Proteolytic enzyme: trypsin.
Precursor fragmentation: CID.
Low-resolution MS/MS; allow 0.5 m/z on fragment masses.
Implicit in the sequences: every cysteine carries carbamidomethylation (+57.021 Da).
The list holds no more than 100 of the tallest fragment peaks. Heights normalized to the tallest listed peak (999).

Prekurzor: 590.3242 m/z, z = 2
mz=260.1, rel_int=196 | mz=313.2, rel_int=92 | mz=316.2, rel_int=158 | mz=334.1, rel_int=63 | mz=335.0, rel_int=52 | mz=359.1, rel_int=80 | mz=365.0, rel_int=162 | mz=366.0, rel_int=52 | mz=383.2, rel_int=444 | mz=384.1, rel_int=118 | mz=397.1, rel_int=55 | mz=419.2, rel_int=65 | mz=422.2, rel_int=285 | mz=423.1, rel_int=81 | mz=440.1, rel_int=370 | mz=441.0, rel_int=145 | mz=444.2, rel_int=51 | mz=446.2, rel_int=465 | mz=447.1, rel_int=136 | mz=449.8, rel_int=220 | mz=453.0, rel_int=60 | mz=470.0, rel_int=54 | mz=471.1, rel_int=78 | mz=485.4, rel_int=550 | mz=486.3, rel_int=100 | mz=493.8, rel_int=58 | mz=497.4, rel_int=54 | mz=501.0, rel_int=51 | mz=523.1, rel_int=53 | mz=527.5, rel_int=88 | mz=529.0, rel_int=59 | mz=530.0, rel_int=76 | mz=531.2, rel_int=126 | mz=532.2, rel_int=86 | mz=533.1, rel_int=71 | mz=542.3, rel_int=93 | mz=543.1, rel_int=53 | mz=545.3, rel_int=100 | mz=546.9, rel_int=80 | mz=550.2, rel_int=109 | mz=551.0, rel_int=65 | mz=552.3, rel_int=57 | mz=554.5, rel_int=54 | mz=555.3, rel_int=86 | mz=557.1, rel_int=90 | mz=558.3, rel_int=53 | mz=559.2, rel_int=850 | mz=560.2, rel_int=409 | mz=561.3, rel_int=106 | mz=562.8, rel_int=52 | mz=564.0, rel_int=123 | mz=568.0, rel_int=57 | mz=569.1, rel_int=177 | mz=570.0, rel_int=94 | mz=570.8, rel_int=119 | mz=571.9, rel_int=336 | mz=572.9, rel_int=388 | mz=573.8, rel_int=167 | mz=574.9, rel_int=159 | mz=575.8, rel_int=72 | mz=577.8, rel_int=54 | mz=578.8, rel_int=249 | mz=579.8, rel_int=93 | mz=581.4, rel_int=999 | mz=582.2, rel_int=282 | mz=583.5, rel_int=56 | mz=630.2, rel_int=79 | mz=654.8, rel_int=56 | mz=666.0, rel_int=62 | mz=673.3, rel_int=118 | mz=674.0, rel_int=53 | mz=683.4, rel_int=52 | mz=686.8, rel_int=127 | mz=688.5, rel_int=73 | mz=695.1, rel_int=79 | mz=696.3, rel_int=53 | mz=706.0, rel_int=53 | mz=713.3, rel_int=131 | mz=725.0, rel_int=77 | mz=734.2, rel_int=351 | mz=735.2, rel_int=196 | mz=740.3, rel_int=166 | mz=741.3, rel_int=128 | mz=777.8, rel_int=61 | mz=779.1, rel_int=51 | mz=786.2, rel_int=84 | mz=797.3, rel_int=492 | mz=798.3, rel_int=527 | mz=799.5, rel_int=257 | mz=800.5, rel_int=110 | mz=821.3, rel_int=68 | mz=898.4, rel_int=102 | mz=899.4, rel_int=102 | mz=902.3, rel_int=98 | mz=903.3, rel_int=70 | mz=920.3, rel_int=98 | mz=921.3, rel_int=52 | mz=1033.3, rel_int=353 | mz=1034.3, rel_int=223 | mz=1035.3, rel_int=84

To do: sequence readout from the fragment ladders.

For the precursor at m/z 590.3242 in charge state 2+, the neutral mass is 1178.634 Da.

y series, C-terminal residue first, counted from water plus a proton (19.018):
y2 260.1: +241.1 = a gap that could be K/Q + L/I
y3 359.1: +99.0 = V
y4 446.2: +87.1 = S
y6 740.3: +294.1 = a gap that could be F + F, or F + M(+15.99), or M + Y, or M(+15.99) + M(+15.99)
y7 797.3: +57.0 = G
y8 898.4: +101.1 = T
Last y ion to whole peptide (MH+): 281.2 = unidentified residues

From the N-terminus, the b series, with one proton (1.007) as its origin:
b? 383.2: +382.2 = unidentified residues
b? 440.1: +56.9 = G
b? 734.2: +294.1 = a gap that could be F + F, or F + M(+15.99), or M + Y, or M(+15.99) + M(+15.99)
b? 821.3: +87.1 = S
b? 920.3: +99.0 = V
b? 1033.3: +113.0 = L/I
Subtract the last b ion from the whole peptide (MH+, less water): 128.3 = K/Q

Sequence with mass gaps: (281.2 Da)TG(294.1 Da)SVL(K/Q). L stands for leucine or isoleucine, which have the same mass.

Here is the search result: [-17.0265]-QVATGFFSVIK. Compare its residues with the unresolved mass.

281.2 = [-17.0265]-QVA (calculated 281.138)
294.1 = FF (calculated 294.137)
The whole peptide comes to 1178.634 Da, against 1178.634 measured.

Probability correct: 0.99
Interpreted peaks: {"260.1": "y2", "359.1": "y3", "365.0": "b4-H2O", "383.2": "b4", "384.1": "b4 iso1", "422.2": "b5-H2O", "440.1": "b5", "441.0": "b5 iso1", "446.2": "y4", "447.1": "y4 iso1", "449.8": "y8(2+)", "485.4": "y9(2+)", "569.1": "b6-H2O", "581.4": "prec-H2O(2+)", "734.2": "b7", "735.2": "b7 iso1", "740.3": "y6", "797.3": "y7", "821.3": "b8", "898.4": "y8", "902.3": "b9-H2O", "920.3": "b9", "921.3": "b9 iso1", "1033.3": "b10", "1034.3": "b10 iso1"}